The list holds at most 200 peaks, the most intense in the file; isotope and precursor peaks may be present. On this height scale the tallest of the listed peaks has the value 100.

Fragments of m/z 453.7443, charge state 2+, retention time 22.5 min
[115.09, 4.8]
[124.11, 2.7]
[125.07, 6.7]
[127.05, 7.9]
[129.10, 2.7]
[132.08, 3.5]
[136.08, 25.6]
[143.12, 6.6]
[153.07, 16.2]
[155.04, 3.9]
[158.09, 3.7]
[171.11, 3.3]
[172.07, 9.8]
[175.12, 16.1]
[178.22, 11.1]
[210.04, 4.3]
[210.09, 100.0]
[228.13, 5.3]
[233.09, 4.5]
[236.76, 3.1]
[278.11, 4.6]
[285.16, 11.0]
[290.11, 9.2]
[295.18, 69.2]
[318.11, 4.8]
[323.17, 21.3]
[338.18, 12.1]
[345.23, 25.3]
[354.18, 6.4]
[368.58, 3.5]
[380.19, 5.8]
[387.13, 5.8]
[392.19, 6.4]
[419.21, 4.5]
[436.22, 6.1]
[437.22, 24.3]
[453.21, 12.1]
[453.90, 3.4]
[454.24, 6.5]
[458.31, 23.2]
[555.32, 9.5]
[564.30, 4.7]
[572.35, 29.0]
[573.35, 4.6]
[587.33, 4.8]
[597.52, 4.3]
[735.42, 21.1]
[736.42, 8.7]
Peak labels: 175.12 [y1+ +R], 345.23 [y3+ +GL], 458.31 [y4+ +L], 572.35 [y5+ +N], 735.42 [y6+ +Y], 172.07 [b2+ +GN], 158.09 [y1-NH3+], 555.32 [y5-NH3+], 155.04 [b2-NH3+], 318.11 [b3-NH3+], 285.16 [int. NLG], 136.08 [imm Y], 573.35 [y5+ isotope], 736.42 [y6+ isotope]
Best match: GNYNLGLR
Probability correct: 0.98
Molecular formula: C39H63N13O12
Theoretical neutral mass: 905.4719 Da
Error: +2.3 ppm
Neutral mass: 905.474 Da

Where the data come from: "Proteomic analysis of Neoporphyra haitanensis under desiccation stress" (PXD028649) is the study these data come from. The sample was taken from Pyropia haitanensis. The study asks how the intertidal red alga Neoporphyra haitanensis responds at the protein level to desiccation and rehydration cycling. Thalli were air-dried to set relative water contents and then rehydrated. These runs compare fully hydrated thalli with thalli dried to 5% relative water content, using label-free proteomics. The sample: material: thalli; treatment: desiccation to 5% relative water content. Protein cleavage by trypsin. Spectra were recorded on Orbitrap Fusion Lumos using HCD fragmentation.